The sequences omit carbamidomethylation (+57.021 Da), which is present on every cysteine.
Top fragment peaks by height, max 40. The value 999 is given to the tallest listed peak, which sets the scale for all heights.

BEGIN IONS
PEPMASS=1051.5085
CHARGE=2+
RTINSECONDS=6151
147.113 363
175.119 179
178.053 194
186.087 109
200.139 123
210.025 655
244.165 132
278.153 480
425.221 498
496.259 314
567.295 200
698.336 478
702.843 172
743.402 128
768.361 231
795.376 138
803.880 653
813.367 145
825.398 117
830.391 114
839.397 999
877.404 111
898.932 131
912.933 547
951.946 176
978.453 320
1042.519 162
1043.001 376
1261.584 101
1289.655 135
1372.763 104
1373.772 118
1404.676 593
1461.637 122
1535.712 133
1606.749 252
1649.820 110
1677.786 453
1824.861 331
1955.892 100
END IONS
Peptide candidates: {"AKLAEQAERYEDMAAFMK": "99%"}
Mods: none | Elemental formula: C91H144N24O29S2 | Calculated mass: 2100.9972 Da | Backbone bonds with an ion: 9 of 17 | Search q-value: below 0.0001 | Protein: 14-3-3 protein sigma (SFN, P31947) | Species: Homo sapiens | Precursor neutral mass: 2101.002 Da | Stretches of unproven order: A1-K2, L3-Q6, A7-E11
Matched peaks: {"839.397": "b15 2+", "803.880": "b14 2+", "1404.676": "b12", "912.933": "b16 2+", "425.221": "y3", "278.153": "y2", "698.336": "y6", "1677.786": "b15", "1043.001": "precursor-NH3 2+", "147.113": "y1", "1824.861": "b16", "978.453": "b17 2+", "496.259": "y4", "1606.749": "b14", "768.361": "b13 2+", "567.295": "y5", "951.946": "y16 2+", "702.843": "b12 2+", "813.367": "y7", "1289.655": "b11", "1535.712": "b13", "200.139": "b2", "1461.637": "y12", "830.391": "b15-H2O 2+", "1955.892": "b17"}

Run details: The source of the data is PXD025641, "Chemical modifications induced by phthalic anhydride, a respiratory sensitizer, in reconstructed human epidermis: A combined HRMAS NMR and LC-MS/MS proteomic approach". The origin of the sample is Homo sapiens. Recorded for this sample: material: reconstructed human epidermis. Proteolysis was carried out with trypsin. These spectra were measured on Q Exactive HF.